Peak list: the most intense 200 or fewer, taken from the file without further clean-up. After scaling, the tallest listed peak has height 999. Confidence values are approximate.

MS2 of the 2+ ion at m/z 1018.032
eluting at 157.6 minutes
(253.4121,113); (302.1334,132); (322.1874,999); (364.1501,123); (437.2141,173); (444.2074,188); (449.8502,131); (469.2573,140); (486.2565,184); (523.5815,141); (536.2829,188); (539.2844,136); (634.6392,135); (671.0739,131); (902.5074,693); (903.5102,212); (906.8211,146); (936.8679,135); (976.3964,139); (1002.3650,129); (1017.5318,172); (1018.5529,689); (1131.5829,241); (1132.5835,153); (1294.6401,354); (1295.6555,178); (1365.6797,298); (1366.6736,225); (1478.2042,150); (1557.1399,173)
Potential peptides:
* AAITEALAYNDGPVLVDFR (0.90)
Modified residues: none | Molecular formula: C92H143N23O29 | Bonds covered: 8 of 18 | Source protein: Acetolactate synthase (ilvB, Q8KER5) | Organism: Chlorobaculum tepidum | Neutral mass: 2034.049 Da
Explained peaks: 322.1874: y2, 437.2141: y3, 536.2829: y4, 902.5074: y8, 1131.5829: y10, 1294.6401: y11, 1365.6797: y12, 486.2565: b5, 539.2844: b6-H2O, 302.1334: internal TEA, 903.5102: y8 13C, 1132.5835: y10 13C, 1366.6736: y12 13C

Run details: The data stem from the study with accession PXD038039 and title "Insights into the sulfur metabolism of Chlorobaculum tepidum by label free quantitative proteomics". Organism: Chlorobaculum tepidum TLS. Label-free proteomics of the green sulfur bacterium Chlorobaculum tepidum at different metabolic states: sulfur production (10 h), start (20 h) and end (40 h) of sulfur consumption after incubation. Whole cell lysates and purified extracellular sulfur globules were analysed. Experimental condition: material: whole cell lysate; time: 40 hours post incubation. The protease here was trypsin. Precursor fragmentation: HCD.